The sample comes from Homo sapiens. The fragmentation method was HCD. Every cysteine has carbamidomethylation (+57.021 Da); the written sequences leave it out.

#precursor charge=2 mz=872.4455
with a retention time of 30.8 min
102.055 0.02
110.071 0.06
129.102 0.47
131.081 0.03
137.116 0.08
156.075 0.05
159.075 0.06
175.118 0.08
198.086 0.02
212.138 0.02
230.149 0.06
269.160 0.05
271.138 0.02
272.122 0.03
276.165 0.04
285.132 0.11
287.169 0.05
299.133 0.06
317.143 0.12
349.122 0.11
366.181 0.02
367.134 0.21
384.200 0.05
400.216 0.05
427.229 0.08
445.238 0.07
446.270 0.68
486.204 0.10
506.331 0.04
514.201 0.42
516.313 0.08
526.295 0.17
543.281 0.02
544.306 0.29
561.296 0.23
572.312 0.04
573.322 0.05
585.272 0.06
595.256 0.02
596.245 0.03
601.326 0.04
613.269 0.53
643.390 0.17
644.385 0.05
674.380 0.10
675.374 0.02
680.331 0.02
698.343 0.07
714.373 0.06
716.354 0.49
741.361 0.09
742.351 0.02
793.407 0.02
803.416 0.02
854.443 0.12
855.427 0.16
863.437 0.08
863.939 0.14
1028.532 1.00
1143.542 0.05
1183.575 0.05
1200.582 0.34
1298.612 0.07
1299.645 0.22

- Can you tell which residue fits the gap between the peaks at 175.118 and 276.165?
  The distance between the peaks is 101.047, which fits the residue mass of threonine (T), 101.048.

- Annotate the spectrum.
  y1	175.118
y2	276.165
y4	446.270
y5	561.296
y6	674.380
y7	803.416
y9	1028.532
y11	1200.582
y12	1299.645
y13^2	714.373
y15^2	793.407
b2	159.075
b4	317.143
b5	445.238
b6	544.306
b7	601.326
b8	716.354
b13	1298.612
y5-18	543.281
b3-18	198.086
b4-18	299.133
b5-18	427.229
b6-18	526.295
b8-18	698.343
a2	131.081
a6	516.313
prec-18^2	863.437
internal-TK-18	212.138
internal-TK	230.149
internal-GTK-18	269.160
internal-VGD	272.122
internal-GTK	287.169
internal-KVGD	400.216
E immonium	102.055
prec-18^2 iso1	863.939

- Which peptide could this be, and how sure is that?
  1. GTGTKVGDPQELN[Deamidated]GITR - secure, 99%